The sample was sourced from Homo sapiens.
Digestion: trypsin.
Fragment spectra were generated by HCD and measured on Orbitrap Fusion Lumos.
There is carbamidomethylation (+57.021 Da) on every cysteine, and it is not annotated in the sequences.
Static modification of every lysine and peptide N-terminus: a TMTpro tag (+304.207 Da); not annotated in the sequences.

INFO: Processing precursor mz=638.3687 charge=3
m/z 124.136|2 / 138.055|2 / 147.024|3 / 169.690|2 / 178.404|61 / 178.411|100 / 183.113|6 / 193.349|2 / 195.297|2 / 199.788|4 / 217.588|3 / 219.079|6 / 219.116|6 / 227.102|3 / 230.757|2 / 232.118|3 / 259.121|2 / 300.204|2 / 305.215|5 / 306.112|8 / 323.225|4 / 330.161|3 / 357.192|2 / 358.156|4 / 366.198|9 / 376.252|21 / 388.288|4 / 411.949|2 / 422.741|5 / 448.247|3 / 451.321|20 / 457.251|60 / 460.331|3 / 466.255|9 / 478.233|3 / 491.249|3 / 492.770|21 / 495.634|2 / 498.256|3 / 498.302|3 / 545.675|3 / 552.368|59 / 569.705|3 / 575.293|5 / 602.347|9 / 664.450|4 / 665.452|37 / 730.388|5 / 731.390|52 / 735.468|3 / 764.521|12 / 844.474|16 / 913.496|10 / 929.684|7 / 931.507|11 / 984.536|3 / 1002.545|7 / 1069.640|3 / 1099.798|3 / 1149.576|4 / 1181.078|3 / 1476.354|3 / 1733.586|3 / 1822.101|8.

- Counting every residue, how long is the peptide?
  Peptide length = 12 residues.

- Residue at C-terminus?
  That is lysine (K).

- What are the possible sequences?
  APEEISAM(ox)VLTK
P(correct): 0.99
Competing matches: none close

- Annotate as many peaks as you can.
  552.368: y2 | 731.390: b4 | 665.452: y3 | 376.252: b1 | 451.321: y1 | 844.474: b5 | 764.521: y4 | 931.507: b6 | 913.496: b6-H2O | 602.347: b3 | 306.112: int SAM(ox) | 1002.545: b7 | 305.215: cleaved tag | 1149.576: b8 | 984.536: b7-H2O

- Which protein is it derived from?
  Endoplasmic reticulum chaperone BiP (HSPA5, P11021), residues 141 to 152.